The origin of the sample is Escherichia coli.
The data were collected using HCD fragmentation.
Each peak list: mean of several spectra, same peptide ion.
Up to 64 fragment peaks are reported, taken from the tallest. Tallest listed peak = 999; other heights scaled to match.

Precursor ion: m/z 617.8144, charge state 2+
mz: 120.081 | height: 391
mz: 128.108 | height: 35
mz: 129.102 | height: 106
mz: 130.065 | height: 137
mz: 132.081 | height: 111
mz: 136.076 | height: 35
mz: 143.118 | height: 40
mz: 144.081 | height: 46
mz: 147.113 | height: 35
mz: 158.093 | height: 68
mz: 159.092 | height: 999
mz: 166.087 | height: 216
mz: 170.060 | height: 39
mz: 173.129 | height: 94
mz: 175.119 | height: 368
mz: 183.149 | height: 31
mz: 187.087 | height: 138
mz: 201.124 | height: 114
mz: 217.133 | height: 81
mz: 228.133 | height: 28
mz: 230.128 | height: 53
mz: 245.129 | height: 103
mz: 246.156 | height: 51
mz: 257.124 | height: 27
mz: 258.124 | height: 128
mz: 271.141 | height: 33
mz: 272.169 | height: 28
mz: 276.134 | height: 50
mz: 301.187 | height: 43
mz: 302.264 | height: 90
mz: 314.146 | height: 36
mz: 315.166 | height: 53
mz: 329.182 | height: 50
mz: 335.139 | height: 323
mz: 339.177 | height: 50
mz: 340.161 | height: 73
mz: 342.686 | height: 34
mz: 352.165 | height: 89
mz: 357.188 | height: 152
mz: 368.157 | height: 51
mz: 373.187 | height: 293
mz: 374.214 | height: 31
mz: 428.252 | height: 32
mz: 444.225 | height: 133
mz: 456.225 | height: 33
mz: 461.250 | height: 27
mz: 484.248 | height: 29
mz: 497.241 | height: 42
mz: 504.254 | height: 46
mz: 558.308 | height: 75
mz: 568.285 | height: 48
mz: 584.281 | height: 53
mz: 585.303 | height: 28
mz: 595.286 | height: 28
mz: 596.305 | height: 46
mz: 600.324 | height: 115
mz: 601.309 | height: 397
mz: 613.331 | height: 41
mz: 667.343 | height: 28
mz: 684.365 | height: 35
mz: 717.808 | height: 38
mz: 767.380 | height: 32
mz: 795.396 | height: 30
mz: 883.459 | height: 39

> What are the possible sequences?
VTGGIANAQAWF [near certain]

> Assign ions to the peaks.
mz,ion
120.081,F immonium
159.092,W immonium
166.087,y1
173.129,a2
201.124,b2
228.133,internal GGI
257.124,internal ANA
271.141,internal AQA
314.146,internal NAQ
315.166,b4
329.182,internal TGGI
352.165,y2
428.252,b5
596.305,b7-17
613.331,b7
667.343,b8-17
684.365,b8
795.396,b9-17
883.459,b10

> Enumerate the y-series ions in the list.
y1 and y2.

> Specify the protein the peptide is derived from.
Fimbrin-like protein FimI (fimI, P39264), residues 163 to 174.

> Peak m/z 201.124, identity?
m/z 201.124, ion b2, the first 2 residues (VT), charge 1+.